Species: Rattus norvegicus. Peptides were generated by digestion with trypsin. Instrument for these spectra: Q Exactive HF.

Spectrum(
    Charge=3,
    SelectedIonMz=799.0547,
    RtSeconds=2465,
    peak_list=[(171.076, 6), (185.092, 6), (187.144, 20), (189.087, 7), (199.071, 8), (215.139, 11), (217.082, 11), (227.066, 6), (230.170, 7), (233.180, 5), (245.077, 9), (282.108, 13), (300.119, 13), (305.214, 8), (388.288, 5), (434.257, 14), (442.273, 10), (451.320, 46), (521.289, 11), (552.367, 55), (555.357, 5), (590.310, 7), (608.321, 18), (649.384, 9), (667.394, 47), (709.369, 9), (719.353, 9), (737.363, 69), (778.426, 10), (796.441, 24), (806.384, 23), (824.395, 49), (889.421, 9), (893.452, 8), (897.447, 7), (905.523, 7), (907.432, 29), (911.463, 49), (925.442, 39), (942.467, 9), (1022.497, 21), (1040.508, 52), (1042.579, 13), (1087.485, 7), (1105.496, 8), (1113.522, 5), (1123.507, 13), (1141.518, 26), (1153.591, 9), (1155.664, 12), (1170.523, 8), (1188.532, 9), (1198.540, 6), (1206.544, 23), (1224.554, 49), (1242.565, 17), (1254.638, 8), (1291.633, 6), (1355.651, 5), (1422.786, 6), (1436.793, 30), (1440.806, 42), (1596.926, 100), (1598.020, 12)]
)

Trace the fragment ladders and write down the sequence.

With m/z 799.0547 and charge 3+, the precursor has a neutral mass of 2394.142 Da.

y ladder, read from the C-terminal end, beginning with water plus a proton (19.018):
y1 451.320: +432.302 = K(+304.21)
y2 552.367: +101.047 = T
y3 667.394: +115.027 = D
y4 796.441: +129.047 = E
y5 911.463: +115.022 = D
y6 1040.508: +129.045 = E
y7 1153.591: +113.083 = L/I
y8 1254.638: +101.047 = T
The whole peptide (MH+) lies 1140.51 above the last y ion, matching a gap (residues unknown)

Starting from a proton (1.007), the b series reads from the N-terminus:
b1 434.257: +433.250 = E with the terminal +304.21
b2 521.289: +87.032 = S
b3 608.321: +87.032 = S
b4 737.363: +129.042 = E
b5 824.395: +87.032 = S
b6 925.442: +101.047 = T
b8 1141.518: +216.076 = a gap that could be D + T, or E + S
b9 1242.565: +101.047 = T
b10 1355.651: +113.086 = L/I

Combined: [TMTpro]-ESSEST[216.076 Da]TLEDEDTK[TMTpro]. These steps give only the mass of each gap. Read L as L or I.

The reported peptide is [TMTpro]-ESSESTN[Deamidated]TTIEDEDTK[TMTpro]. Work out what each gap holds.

Gap 216.076 -> N[Deamidated]T (216.075)
The whole peptide comes to 2394.142 Da, against 2394.142 measured.

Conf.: 90%
Identified fragments: 451.320 (y1); 552.367 (y2); 667.394 (y3); 796.441 (y4); 911.463 (y5); 1040.508 (y6); 1153.591 (y7); 1254.638 (y8); 434.257 (b1); 521.289 (b2); 608.321 (b3); 737.363 (b4); 824.395 (b5); 925.442 (b6); 1141.518 (b8); 1242.565 (b9); 1355.651 (b10); 649.384 (y3-H2O); 778.426 (y4-H2O); 893.452 (y5-H2O); 1022.497 (y6-H2O); 590.310 (b3-H2O); 719.353 (b4-H2O); 806.384 (b5-H2O); 907.432 (b6-H2O); 1123.507 (b8-H2O); 1224.554 (b9-H2O); 709.369 (a4); 897.447 (a6); 1113.522 (a8); 171.076 (internal ST-H2O); 187.144 (internal TI-CO); 189.087 (internal ST); 199.071 (internal SE-H2O); 215.139 (internal TI); 217.082 (internal SE); 227.066 (internal ED-H2O); 245.077 (internal ED); 305.214 (tag ion)